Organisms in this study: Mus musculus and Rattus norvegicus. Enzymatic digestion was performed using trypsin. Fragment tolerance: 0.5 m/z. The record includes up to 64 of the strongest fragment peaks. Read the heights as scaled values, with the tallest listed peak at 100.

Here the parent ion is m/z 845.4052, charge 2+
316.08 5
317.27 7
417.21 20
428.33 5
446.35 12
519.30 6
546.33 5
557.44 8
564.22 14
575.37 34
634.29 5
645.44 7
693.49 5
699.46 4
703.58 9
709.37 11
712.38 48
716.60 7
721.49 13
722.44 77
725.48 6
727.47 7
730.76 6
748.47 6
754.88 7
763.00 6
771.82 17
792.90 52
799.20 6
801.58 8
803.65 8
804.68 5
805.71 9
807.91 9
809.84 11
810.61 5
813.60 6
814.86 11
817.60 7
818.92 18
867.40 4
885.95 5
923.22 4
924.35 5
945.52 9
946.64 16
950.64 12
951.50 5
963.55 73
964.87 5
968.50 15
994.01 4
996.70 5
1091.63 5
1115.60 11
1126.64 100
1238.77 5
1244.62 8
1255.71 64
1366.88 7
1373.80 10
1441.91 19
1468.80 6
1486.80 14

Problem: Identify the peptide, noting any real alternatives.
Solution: FTE[Carbamidomethyl]EYQLFEELGK (confidence 85%)

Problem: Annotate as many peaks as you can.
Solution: 1126.64 [y9] | 722.44 [y6] | 963.55 [y8] | 1255.71 [y10] | 712.38 [y11-H2O²⁺] | 575.37 [y5] | 417.21 [b3-H2O] | 1441.91 [y11] | 771.82 [y12²⁺] | 946.64 [y8-NH3] | 968.50 [b7] | 564.22 [b4] | 1486.80 [b11] | 721.49 [y11²⁺] | 446.35 [y4] | 950.64 [b7-H2O] | 1115.60 [b8] | 709.37 [b5-H2O] | 1373.80 [b10] | 945.52 [y8-H2O] | 557.44 [y5-H2O] | 1244.62 [b9] | 727.47 [b5] | 817.60 [y7-H2O] | 317.27 [y3] | 1468.80 [b11-H2O] | 428.33 [y4-H2O] | 546.33 [b4-H2O] | 699.46 [a5]

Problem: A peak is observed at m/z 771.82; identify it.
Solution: m/z 771.82 is labelled y12²⁺, which refers to the last 12 residues (TEEYQLFEELGK), charge 2+.

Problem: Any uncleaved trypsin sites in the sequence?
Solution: It has none.

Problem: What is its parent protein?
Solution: Calcium/calmodulin-dependent protein kinase type II subunit alpha (Camk2a, P11798, Mus musculus), residues 9 to 21 (other genes whose proteins hold it: 1).

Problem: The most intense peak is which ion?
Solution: It is y9 at m/z 1126.64: the last 9 residues (YQLFEELGK), charge 1+.